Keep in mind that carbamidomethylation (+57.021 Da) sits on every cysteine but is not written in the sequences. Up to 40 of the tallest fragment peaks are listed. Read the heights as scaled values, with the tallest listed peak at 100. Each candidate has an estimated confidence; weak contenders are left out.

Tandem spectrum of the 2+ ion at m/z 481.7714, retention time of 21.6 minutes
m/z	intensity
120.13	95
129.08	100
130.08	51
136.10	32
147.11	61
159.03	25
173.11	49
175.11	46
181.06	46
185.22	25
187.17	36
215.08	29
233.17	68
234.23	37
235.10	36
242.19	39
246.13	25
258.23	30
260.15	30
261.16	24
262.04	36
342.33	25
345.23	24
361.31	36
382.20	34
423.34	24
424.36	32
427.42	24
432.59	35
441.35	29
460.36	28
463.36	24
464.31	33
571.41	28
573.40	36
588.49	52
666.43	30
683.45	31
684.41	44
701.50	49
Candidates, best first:
* NM[Oxidation]LQVTIK	0.99
Mods: oxidation on M2
Molecular formula: C41H75N11O13S
Monoisotopic mass: 961.5267 Da
Cleavages seen: 6 of 7
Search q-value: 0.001
From protein: DNA gyrase subunit B (gyrB, P57126)
Observed mass: 961.528 Da
Residues whose order the peaks leave open: N1-M2
Fragment annotation: 129.08: y1-H2O+ | 147.11: y1+ | 242.19: y2-H2O+ | 260.15: y2+ | 262.04: b2+ | 342.33: y6-H2O++ | 361.31: y3+ | 460.36: y4+ | 571.41: y5-NH3+ | 588.49: y5+ | 701.50: y6+

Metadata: Derived from Buchnera aphidicola str. APS (Acyrthosiphon pisum). The enzyme used for digestion was trypsin. Note that the instrument was Orbitrap Fusion. Fragment tolerance: 0.5 m/z.